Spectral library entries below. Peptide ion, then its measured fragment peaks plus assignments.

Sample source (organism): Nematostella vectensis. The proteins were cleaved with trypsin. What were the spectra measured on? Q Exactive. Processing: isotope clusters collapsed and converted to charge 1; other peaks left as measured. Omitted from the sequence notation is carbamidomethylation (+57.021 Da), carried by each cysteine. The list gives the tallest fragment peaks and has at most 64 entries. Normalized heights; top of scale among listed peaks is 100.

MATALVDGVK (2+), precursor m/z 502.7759
70.066 22
72.081 32 imm V
73.465 5
73.469 10
74.061 18 imm T
84.045 11
84.081 14 imm K-NH3
86.097 35 imm L/I
101.071 5
104.053 100 imm M
110.072 43
120.081 9
127.087 6
129.102 22 y1-H2O+
130.069 28
130.086 8 y1-NH3+
136.076 14
143.118 5
145.097 15 internal-AT-CO
147.113 22 y1+
153.077 8
155.081 8 internal-AT-H2O
157.097 7 internal-GV
158.064 8
173.092 18 internal-AT
173.128 4
175.090 81 a2+
175.119 8
181.072 6
185.128 4 internal-AL
186.124 4
203.085 46 b2+
215.103 4 internal-VD
244.129 5 internal-ATA
250.645 5
268.167 4
274.187 9
285.133 5
286.123 8 b3-H2O+
286.175 4 y3-NH3+
299.061 3
303.203 31 y3+
304.132 11 b3+
319.174 4
343.197 4
396.202 8
418.229 17 y4+
444.264 5
488.253 4 b5+
488.594 4
500.283 18
508.787 5
517.298 24 y5+
570.374 4
571.359 4
630.382 39 y6+
637.334 4
701.419 32 y7+
784.458 11 y8-H2O+
802.467 49 y8+
855.492 27 y9-H2O+
873.501 19 y9+
943.484 4
986.530 7
Probability: 99%

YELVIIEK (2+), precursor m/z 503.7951
70.066 11
72.081 24 imm V
74.061 3
84.045 6 imm E-H2O
84.081 7 imm K-NH3
86.097 88 imm L/I
87.056 3
101.071 10
102.055 8 imm E
104.053 11
110.071 8
119.049 3
120.081 17
129.102 12 y1-H2O+
130.086 4 y1-NH3+
133.043 6
136.076 100 imm Y
143.081 3
147.044 5
147.113 13 y1+
155.118 7
171.113 3
173.129 9
175.119 4
185.165 6 internal-LV-CO
189.086 6
191.084 2
199.180 8 internal-II-CO
201.123 5
202.086 7
203.120 6
213.160 11 internal-LV
217.081 6
217.137 8
227.175 4 internal-II
231.116 3
233.150 4
242.150 11
243.134 12 internal-EL
245.130 3
258.145 11 y2-H2O+
260.160 8
265.118 58 a2+
272.171 5
276.153 12 y2+
288.119 2
293.113 31 b2+
326.244 10 internal-LVI
342.202 4 internal-ELV
356.218 3 internal-IIE
385.254 3
389.240 17 y3+
406.197 5 b3+
455.285 6 internal-ELVI
517.310 3
528.204 2
532.325 4
551.329 2
601.393 10 y5+
619.355 5
662.355 2
714.475 29 y6+
780.390 3
843.518 5 y7+
Probability: 99%